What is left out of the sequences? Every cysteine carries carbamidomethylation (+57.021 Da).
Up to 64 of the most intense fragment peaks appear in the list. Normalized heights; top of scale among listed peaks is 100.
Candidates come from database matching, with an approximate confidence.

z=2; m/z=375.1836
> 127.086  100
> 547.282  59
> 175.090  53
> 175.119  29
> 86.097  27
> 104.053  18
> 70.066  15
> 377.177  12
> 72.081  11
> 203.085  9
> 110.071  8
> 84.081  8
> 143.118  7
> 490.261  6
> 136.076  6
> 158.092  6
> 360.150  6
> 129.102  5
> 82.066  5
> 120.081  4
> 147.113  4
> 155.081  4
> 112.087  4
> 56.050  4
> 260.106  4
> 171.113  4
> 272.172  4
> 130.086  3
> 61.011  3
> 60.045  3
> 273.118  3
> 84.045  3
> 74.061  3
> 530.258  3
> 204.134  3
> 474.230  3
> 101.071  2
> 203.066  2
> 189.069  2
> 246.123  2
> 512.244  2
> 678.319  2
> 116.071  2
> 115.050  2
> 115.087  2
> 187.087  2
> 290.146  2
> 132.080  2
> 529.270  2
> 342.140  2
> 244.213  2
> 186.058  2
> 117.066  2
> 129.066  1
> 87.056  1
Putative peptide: AMGLSDR
Reliability: very strong
Mods: none
Monoisotopic mass: 748.3538 Da
Error: -1.5 ppm
Backbone bonds with an ion: 6 of 6
Observed mass: 748.353 Da
Explained peaks: S immonium at 60.045, L/I immonium at 86.097, M immonium at 104.053, R-NH3 immonium at 112.087, int GL-CO at 143.118, y1-NH3 at 158.092, int GL at 171.113, a2 at 175.090, y1 at 175.119, int MG at 189.069, int SD at 203.066, b2 at 203.085, b3 at 260.106, y2-NH3 at 273.118, y2 at 290.146, y3-NH3 at 360.150, y3 at 377.177, y4 at 490.261, y5-H2O at 529.270, y5-NH3 at 530.258, y5 at 547.282, y6 at 678.319

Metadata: This sample is of Glycine max origin. Cleaved with trypsin. Mass spectrometer used: Q Exactive HF.